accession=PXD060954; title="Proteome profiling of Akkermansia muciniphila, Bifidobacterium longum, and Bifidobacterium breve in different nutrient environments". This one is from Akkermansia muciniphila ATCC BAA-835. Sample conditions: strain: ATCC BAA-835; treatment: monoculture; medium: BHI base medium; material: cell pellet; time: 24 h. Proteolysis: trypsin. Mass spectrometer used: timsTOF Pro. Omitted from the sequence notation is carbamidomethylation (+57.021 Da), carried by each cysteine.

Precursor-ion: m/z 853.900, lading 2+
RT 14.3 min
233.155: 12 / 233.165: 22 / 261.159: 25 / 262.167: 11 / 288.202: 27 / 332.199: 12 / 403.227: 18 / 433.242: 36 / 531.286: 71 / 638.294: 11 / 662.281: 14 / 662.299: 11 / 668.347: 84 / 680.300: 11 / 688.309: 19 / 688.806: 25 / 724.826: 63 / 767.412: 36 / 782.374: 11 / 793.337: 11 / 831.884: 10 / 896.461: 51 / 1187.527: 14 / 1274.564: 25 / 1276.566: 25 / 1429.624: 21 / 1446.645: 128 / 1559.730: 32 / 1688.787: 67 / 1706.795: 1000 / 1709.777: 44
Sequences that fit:
- FIATSCMEVHQDLR, probability 99%
Modifications: only the fixed ones
Monoisotopic mass: 1705.7916 Da
Order not shown by the fragments: L13-R14
Matched peaks:
233.155: 12 [?] / 233.165: 22 [a2] / 261.159: 25 [b2] / 262.167: 11 [?] / 288.202: 27 [y2] / 332.199: 12 [b3] / 403.227: 18 [y3] / 433.242: 36 [b4] / 531.286: 71 [y4] / 638.294: 11 [?] / 662.281: 14 [?] / 662.299: 11 [b6-H2O] / 668.347: 84 [y5] / 680.300: 11 [b6] / 688.309: 19 [y11++] / 688.806: 25 [y11++ 13C] / 724.826: 63 [?] / 767.412: 36 [y6] / 782.374: 11 [?] / 793.337: 11 [b7-H2O] / 831.884: 10 [?] / 896.461: 51 [y7] / 1187.527: 14 [y9] / 1274.564: 25 [y10] / 1276.566: 25 [?] / 1429.624: 21 [y12-NH3] / 1446.645: 128 [y12] / 1559.730: 32 [y13] / 1688.787: 67 [?] / 1706.795: 1000 [precursor] / 1709.777: 44 [?]